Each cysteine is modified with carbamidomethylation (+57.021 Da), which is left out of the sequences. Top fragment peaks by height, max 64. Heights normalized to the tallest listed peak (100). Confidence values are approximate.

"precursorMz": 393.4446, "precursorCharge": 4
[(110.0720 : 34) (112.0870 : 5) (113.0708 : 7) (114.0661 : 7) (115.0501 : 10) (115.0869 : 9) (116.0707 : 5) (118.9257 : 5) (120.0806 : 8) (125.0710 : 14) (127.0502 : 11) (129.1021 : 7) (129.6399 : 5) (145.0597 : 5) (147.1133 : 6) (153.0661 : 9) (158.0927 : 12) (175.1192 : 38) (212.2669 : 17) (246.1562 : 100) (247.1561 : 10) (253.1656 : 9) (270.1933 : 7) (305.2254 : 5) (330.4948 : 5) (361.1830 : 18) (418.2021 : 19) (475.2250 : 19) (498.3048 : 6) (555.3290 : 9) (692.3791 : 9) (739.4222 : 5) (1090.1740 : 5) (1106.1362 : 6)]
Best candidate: LRVEGHTDSTGGDAR, high, 99%
Calculated monoisotopic mass: 1569.7495 Da | Error: -0.2 ppm | Explained intensity: 66% | Backbone bonds with an ion: 9 of 14 | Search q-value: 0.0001 | Observed mass: 1569.749 Da
Identified fragments:
[(110.0720 : 34)(imm(H)) (112.0870 : 5)(imm(R-NH3)) (113.0708 : 7)(unknown) (114.0661 : 7)(unknown) (115.0501 : 10)(internal GG) (115.0869 : 9)(unknown) (116.0707 : 5)(unknown) (118.9257 : 5)(unknown) (120.0806 : 8)(unknown) (125.0710 : 14)(unknown) (127.0502 : 11)(unknown) (129.1021 : 7)(unknown) (129.6399 : 5)(unknown) (145.0597 : 5)(unknown) (147.1133 : 6)(unknown) (153.0661 : 9)(unknown) (158.0927 : 12)(y_1-NH3) (175.1192 : 38)(y_1) (212.2669 : 17)(unknown) (246.1562 : 100)(y_2) (247.1561 : 10)(unknown) (253.1656 : 9)(b_2-NH3) (270.1933 : 7)(b_2) (305.2254 : 5)(unknown) (330.4948 : 5)(unknown) (361.1830 : 18)(y_3) (418.2021 : 19)(y_4) (475.2250 : 19)(y_5) (498.3048 : 6)(b_4) (555.3290 : 9)(b_5) (692.3791 : 9)(b_6) (739.4222 : 5)(unknown) (1090.1740 : 5)(unknown) (1106.1362 : 6)(unknown)]

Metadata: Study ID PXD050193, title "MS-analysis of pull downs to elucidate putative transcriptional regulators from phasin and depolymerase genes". Sample organism: Cupriavidus necator H16. Digestion: trypsin. Acquired on Q Exactive HF. The software merged each recognised isotope cluster into one peak at charge 1.